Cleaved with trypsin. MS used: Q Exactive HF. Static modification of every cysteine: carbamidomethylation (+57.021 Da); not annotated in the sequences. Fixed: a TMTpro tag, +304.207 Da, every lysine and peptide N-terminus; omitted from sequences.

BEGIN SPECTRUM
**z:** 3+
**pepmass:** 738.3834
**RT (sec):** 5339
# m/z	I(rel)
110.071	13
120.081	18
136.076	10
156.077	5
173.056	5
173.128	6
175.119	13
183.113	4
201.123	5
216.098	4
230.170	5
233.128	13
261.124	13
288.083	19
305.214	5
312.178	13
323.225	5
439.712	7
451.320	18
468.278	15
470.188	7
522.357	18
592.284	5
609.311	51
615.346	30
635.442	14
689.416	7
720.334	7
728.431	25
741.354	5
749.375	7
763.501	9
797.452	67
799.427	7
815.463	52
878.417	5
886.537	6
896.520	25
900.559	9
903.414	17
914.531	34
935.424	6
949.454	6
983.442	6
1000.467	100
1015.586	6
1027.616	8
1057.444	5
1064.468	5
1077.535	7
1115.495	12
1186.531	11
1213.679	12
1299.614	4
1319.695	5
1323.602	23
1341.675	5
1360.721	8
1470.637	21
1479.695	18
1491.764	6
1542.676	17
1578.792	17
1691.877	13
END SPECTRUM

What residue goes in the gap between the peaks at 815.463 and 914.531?
The spacing comes out at 99.068. That corresponds to valine (V), residue mass 99.068.

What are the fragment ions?
1000.467 → y8
797.452 → b4-H2O
815.463 → b4
609.311 → y5
914.531 → b5
615.346 → b2
896.520 → b5-H2O
728.431 → b3
120.081 → immonium F
903.414 → y7
468.278 → b1
261.124 → int PY
312.178 → y2
110.071 → immonium H
175.119 → y1
233.128 → int PY-CO
1115.495 → y9
1213.679 → b8
1186.531 → y10
136.076 → immonium Y
1027.616 → b6
886.537 → a5
983.442 → y8-NH3
173.128 → int LS-CO
201.123 → int LS
592.284 → y5-NH3
305.214 → cleaved tag
1299.614 → y11
183.113 → int LS-H2O

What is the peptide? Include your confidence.
YFLSVLADPYMPAEHR (99%)

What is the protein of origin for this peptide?
Regulatory associated protein of MTOR, complex 1 (Rptor, D3ZDU2), residues 535 to 550.